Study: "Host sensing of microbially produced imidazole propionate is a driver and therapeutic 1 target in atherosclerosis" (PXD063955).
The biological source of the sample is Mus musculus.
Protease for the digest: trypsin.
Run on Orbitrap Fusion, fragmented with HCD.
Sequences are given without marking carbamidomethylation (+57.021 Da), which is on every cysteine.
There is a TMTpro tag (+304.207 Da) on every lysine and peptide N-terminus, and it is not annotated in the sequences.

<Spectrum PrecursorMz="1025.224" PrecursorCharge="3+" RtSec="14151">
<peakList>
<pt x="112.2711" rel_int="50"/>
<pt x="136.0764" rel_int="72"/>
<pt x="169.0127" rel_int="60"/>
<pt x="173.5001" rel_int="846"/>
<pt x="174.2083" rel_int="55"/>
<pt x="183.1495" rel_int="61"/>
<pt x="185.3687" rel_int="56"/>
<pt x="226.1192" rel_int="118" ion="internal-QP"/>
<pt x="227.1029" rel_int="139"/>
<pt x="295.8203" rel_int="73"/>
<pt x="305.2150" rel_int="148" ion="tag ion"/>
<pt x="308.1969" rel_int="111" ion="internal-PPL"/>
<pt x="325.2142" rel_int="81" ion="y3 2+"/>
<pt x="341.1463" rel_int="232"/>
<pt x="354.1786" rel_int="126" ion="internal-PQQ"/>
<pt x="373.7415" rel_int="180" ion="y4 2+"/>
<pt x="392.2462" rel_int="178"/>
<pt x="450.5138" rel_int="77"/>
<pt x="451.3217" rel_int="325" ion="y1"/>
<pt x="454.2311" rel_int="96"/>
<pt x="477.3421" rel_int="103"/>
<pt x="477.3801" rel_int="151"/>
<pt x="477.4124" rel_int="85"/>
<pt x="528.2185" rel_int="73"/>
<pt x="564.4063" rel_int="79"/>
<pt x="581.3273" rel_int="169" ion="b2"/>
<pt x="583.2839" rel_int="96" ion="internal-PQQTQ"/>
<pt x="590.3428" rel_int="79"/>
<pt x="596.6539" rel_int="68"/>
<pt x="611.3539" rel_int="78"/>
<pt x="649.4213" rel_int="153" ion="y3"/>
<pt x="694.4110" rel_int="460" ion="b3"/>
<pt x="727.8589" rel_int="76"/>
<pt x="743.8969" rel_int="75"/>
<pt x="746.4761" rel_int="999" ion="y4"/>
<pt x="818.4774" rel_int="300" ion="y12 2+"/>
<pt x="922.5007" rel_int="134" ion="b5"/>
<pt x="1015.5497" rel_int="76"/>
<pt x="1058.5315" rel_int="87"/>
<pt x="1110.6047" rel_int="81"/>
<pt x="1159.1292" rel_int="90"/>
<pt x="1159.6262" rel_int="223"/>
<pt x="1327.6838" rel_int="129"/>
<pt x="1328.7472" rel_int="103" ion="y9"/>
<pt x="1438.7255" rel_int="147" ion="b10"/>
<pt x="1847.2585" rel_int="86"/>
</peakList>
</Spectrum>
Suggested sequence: FELPMGTTEQPPLPQQTQPPTK
Confidence in the match: probable
Calculated monoisotopic mass: 3072.6451 Da | Cleavages seen: 8 of 21 | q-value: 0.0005 | Protein's organism: Mus musculus | Observed mass: 3072.650 Da